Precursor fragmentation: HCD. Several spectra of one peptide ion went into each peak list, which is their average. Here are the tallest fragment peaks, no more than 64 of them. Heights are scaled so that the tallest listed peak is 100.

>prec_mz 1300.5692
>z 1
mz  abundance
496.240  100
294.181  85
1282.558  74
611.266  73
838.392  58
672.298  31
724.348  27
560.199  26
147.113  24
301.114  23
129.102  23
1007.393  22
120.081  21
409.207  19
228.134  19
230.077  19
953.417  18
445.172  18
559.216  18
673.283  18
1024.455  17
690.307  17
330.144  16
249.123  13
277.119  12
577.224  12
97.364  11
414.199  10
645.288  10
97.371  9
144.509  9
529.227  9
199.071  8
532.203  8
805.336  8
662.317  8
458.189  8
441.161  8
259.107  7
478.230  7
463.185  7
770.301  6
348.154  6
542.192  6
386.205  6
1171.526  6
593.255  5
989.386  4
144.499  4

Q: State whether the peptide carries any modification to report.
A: No, there is none to report.

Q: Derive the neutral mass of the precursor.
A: Take the m/z, subtract 1.00728, multiply what remains by 1, and you get 1299.562 Da.

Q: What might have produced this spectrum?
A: EFADNLDSDFK (99%)

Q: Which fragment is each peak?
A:
m/z 120.08: imm. F
m/z 129.10: y1-H2O
m/z 147.11: y1
m/z 228.13: NL internal
m/z 230.08: DN internal
m/z 249.12: a2
m/z 277.12: b2
m/z 294.18: y2
m/z 301.11: ADN internal
m/z 348.15: b3
m/z 409.21: y3
m/z 414.20: ADNL internal
m/z 458.19: DNLD internal
m/z 463.19: b4
m/z 478.23: y4-H2O
m/z 496.24: y4
m/z 559.22: b5-H2O
m/z 560.20: b5-NH3
m/z 577.22: b5
m/z 593.26: y5-H2O
m/z 611.27: y5
m/z 662.32: a6
m/z 672.30: b6-H2O
m/z 673.28: b6-NH3
m/z 690.31: b6
m/z 724.35: y6
m/z 805.34: b7
m/z 838.39: y7
m/z 953.42: y8
m/z 989.39: b9-H2O
m/z 1007.39: b9
m/z 1024.46: y9
m/z 1171.53: y10
m/z 1282.56: p-H2O